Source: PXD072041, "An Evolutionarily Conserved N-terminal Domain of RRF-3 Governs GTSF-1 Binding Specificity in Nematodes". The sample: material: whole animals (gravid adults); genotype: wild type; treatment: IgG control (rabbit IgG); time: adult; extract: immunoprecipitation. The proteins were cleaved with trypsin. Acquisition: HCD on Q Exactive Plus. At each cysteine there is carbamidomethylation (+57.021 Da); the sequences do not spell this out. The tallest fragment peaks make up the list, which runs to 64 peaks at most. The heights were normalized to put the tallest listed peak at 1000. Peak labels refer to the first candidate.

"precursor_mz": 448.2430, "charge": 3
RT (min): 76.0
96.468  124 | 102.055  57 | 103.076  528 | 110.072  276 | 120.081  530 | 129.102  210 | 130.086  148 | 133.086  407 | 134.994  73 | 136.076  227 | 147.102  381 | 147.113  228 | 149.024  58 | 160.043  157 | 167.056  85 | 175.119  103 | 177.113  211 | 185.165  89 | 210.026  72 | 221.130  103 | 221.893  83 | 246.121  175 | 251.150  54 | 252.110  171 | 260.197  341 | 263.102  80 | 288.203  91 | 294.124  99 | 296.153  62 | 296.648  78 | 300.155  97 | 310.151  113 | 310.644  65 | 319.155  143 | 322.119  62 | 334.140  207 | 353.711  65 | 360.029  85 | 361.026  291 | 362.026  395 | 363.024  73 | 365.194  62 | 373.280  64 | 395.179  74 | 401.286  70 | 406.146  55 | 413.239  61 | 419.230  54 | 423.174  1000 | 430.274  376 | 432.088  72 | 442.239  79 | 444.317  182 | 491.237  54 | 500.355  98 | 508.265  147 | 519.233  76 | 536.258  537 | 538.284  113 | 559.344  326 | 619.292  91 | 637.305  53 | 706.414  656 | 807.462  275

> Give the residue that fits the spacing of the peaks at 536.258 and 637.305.
The gap is 101.047, which matches threonine (T), residue mass 101.048.

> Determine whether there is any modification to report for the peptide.
Nope.

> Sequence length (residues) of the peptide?
Peptide length = 12 residues.

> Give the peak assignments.
110.072 imm. H | 120.081 imm. F | 129.102 y1-H2O | 130.086 y1-NH3 | 147.113 y1 | 252.110 b2 | 260.197 y2 | 263.102 int. FD | 300.155 int. DAL | 310.151 b6-H2O++ | 310.644 b6-NH3++ | 319.155 b6++ | 334.140 int. FDA | 353.711 y6++ | 373.280 y3 | 395.179 a4 | 406.146 b4-NH3 | 413.239 int. DALL | 423.174 b4 | 442.239 precursor-H2O+++ | 444.317 y4 | 508.265 a5 | 519.233 b5-NH3 | 536.258 b5 | 559.344 y5 | 619.292 b6-H2O | 637.305 b6 | 706.414 y6 | 807.462 y7

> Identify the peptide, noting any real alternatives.
HNGNITFDALLK
Chance of being right: 0.99
Next best: none found

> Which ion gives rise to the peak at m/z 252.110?
The m/z 252.110 peak is b2, meaning the first 2 residues (HN), charge 1+.

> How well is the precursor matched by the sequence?
Calculated m/z: 448.2420; error: +2.3 ppm.

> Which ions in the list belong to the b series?
b2, b4, b5 and b6.